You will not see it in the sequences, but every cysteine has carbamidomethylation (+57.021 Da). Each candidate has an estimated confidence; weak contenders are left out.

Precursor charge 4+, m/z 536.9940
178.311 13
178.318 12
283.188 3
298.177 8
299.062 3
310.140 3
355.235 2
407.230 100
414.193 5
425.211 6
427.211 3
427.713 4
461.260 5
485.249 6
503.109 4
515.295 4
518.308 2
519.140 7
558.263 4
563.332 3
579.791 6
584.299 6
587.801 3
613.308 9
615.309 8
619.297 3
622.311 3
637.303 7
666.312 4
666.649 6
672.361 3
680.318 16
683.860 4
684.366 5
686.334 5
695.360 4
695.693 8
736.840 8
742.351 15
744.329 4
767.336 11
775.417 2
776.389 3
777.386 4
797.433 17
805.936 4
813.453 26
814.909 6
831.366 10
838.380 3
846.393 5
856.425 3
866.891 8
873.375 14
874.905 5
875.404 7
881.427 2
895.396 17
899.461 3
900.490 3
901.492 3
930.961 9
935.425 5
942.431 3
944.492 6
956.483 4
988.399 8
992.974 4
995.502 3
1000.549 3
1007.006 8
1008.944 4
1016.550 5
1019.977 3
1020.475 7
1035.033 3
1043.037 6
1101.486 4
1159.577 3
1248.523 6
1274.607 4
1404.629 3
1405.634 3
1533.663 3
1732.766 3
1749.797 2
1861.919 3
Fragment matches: 587.801 y10++; 846.393 y14++; 874.905 y15++ +G; 992.974 y17++ +VH; 485.249 z5; 613.308 z6 +Q; 742.351 z7 +E; 579.791 z10++ +LM(+15.99)R; 637.303 z11++ +D; 838.380 z14++ +ICE; 935.425 z16++ +HG; 414.193 c3 +CVH; 584.299 c5 +GI; 744.329 c6 +C; 873.375 c7 +E; 988.399 c8 +D; 1101.486 c9 +L; 1248.523 c10 +M(+15.99); 1404.629 c11 +R; 1533.663 c12 +E; 767.336 c12++; 831.366 c13++ +Q; 1732.766 c14 +A; 866.891 c14++; 895.396 c15++ +G; 899.461 z8+H; 1159.577 z10+H; 1274.607 z11+H; 875.404 y15++ isotope; 1405.634 c11 isotope
Candidate: CVHGICEDLM(+15.99)REQAGEPK
Posterior probability: 99%
PTMs: oxidation on M10 | Matched intensity: 32% | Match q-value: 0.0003 | From protein: Cubilin (CUBN, O60494) | Position in protein: 225-242 | Order not shown by the fragments: E16-K18

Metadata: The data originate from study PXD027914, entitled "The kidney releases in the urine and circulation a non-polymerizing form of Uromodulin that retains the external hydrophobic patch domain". The sample was prepared from Homo sapiens. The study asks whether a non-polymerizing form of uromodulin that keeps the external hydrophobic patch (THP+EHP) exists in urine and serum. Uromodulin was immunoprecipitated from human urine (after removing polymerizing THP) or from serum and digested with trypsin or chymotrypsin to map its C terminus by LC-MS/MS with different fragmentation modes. Sample details: method: Orbitrap Fusion Lumos, trypsin digest, EThcD. Digestion enzyme: trypsin. Dissociation method: EThcD.